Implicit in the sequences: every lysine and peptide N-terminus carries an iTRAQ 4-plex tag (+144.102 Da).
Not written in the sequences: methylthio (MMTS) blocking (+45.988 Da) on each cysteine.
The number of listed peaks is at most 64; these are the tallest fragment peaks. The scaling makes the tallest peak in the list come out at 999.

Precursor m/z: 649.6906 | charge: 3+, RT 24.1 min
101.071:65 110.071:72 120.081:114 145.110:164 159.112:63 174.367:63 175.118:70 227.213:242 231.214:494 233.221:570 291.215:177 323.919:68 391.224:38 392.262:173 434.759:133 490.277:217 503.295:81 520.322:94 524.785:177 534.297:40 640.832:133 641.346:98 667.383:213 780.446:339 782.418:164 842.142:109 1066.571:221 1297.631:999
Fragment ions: 101.071 is immonium Q | 120.081 is immonium F | 145.110 is tag ion | 291.215 is y1 | 392.262 is y2 | 490.277 is b6(2+) | 503.295 is y3-NH3 | 520.322 is y3 | 524.785 is b7-H2O(2+) | 640.832 is b9(2+) | 667.383 is y4 | 780.446 is b4 | 782.418 is y5 | 1066.571 is b7
Possible identities:
1. YKAEAQSVDFQTK, probability 0.99
PTMs: only the fixed ones
Chemical formula: C79[13C]9H139N20[15N]3O26
Theoretical neutral mass: 1946.0475 Da
Share of listed intensity explained: 43%
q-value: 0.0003
Neutral mass: 1946.050 Da

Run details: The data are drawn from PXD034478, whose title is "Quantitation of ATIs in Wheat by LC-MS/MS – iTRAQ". The study's record names Triticum aestivum and Triticum turgidum subsp. durum. Sample details: material: wholemeal flour (grain); extract: total extractable protein (50% 1-propanol, Tris-HCl, DTT), tryptic peptides; itraq mix: control cultivar (114, 116) and ATI-silenced line (115, 117). The protease used was trypsin. Tandem mass spectra were obtained on Q Exactive HF.